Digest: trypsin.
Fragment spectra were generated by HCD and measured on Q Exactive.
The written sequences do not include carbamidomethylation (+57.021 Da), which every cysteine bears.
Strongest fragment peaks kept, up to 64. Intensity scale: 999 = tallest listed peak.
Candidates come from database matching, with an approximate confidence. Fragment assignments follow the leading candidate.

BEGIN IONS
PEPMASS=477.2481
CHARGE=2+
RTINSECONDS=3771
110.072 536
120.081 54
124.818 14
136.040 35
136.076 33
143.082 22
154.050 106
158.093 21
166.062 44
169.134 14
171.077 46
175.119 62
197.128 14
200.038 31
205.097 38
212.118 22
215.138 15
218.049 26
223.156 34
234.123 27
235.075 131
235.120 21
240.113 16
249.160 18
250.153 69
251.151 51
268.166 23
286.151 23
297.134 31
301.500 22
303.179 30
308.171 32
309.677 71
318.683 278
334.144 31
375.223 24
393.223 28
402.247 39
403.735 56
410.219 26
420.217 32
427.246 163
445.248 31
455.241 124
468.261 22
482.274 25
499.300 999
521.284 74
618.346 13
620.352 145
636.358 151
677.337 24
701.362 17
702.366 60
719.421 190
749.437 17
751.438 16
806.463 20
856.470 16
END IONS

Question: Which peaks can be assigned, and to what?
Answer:
175.119,y_1+
393.223,y_3+
521.284,y_4+
620.352,y_5+
719.421,y_6+
235.075,b_2+
334.144,b_3+
158.093,y_1-NH3+
171.077,b_2-CH4SO+
445.248,parent-CH4SO++
120.081,Imm-F

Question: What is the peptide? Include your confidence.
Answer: SM(+15.99)VVQAFR
Assignment confidence: confident
Lower-ranked matches: none close
Looks chimeric with: FGIHPVAGR (2+), giving b_2+ 205.097, y_3+ 303.179, y_4+ 402.247, b_4+ 455.241, y_5+ 499.300, y_6+ 636.358, y_8+ 806.463